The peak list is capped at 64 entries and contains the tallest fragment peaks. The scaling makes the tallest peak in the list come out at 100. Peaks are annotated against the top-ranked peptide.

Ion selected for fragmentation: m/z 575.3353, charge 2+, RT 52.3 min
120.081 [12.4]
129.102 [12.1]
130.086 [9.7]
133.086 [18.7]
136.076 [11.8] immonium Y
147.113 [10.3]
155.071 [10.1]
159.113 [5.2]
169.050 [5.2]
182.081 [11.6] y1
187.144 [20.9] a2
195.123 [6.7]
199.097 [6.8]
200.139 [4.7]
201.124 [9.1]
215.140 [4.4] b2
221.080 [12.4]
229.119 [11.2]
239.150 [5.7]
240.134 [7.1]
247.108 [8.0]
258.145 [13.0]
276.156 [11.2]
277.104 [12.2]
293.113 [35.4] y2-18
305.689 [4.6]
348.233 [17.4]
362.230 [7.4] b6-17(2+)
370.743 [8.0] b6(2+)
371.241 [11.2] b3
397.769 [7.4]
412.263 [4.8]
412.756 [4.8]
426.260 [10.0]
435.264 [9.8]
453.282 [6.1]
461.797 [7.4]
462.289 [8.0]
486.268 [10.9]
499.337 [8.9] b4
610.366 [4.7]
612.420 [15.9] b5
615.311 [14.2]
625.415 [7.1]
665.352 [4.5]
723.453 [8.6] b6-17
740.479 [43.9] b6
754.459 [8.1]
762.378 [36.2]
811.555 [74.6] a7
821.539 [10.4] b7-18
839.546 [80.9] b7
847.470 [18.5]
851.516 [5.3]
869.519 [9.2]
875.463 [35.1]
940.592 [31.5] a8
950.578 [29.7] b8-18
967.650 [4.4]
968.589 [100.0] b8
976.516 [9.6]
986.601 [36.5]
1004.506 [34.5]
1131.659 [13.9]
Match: TLRKIQVEY [99%]
Chemical formula: C52H88N14O15
Monoisotopic mass: 1148.6554 Da
Precursor error: +0.6 ppm
Intensity explained: 50%
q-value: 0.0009
From protein: Phosphatidylinositol 4-phosphate 3-kinase C2 domain-containing subunit alpha (PIK3C2A, O00443)
Protein positions: 1192-1200
Protein's organism: Homo sapiens
Looks chimeric with: RITDEFIEK [z=2] - y1 147.113, y2 276.156, b4 486.268, b5 615.311, y5 665.352, b6 762.378, b7 875.463, b8 1004.506

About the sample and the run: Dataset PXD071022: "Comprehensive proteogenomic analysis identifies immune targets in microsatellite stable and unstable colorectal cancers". Organism: Homo sapiens. Peptides analyzed as is, no protease digest. Mass spectrometer: Orbitrap Ascend.